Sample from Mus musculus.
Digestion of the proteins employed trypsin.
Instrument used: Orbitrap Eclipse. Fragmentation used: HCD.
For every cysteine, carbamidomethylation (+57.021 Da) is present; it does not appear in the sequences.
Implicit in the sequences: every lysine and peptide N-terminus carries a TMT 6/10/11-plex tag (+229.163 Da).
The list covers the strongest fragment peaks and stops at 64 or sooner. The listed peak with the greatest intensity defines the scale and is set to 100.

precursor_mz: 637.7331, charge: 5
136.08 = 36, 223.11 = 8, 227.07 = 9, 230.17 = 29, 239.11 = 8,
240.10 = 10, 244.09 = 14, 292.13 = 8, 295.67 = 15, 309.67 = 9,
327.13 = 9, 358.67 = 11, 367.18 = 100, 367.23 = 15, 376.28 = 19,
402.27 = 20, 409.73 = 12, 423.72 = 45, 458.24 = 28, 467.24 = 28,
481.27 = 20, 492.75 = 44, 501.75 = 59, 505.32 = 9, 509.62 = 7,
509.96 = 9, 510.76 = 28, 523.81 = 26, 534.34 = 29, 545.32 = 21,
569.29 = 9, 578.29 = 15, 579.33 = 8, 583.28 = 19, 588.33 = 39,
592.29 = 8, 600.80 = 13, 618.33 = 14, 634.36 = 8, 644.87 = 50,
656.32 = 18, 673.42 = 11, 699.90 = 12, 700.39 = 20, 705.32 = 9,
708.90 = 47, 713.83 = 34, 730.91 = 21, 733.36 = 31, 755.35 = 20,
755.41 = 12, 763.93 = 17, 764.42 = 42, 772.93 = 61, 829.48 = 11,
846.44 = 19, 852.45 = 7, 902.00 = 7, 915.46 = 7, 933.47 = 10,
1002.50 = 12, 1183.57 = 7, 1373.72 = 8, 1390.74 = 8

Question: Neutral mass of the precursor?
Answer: The expression (m/z − 1.00728) × 5 evaluates to 3183.629 Da.

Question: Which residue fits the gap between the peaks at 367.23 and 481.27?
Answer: Measured gap 114.04 versus residue mass 114.04: a match to asparagine (N).

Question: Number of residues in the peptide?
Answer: 23 residues.

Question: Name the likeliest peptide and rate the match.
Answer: HNHDLSSYQDTIQQLENELRGTK
Probability correct: 99%

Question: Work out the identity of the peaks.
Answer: 376.28 y1 +K; 534.34 y3 +GT; 402.27 y5²⁺ +LR; 523.81 y7²⁺ +NE; 588.33 y8²⁺ +E; 644.87 y9²⁺ +L; 708.90 y10²⁺ +Q; 772.93 y11²⁺ +Q; 829.48 y12²⁺ +I; 367.23 b1 +H; 481.27 b2 +N; 618.33 b3 +H; 309.67 b3²⁺; 733.36 b4 +D; 367.18 b4²⁺; 846.44 b5 +L; 423.72 b5²⁺; 933.47 b6 +S; 467.24 b6²⁺; 510.76 b7²⁺ +S; 1183.57 b8 +Y; 592.29 b8²⁺; 656.32 b9²⁺ +Q; 713.83 b10²⁺ +D; 673.42 y4-NH3; 579.33 y8-H2O²⁺; 699.90 y10-H2O²⁺; 700.39 y10-NH3²⁺; 763.93 y11-H2O²⁺; 764.42 y11-NH3²⁺; 358.67 b4-NH3²⁺; 915.46 b6-H2O; 458.24 b6-H2O²⁺; 1002.50 b7-H2O; 501.75 b7-H2O²⁺; 583.28 b8-H2O²⁺; 705.32 b10-NH3²⁺; 755.35 b11-H2O²⁺; 244.09 internal QD; 292.13 internal YQ; 136.08 Imm-Y; 230.17 cleaved tag

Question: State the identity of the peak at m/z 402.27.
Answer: For m/z 402.27, the assignment is y5²⁺: the last 5 residues (LRGTK), charge 2+.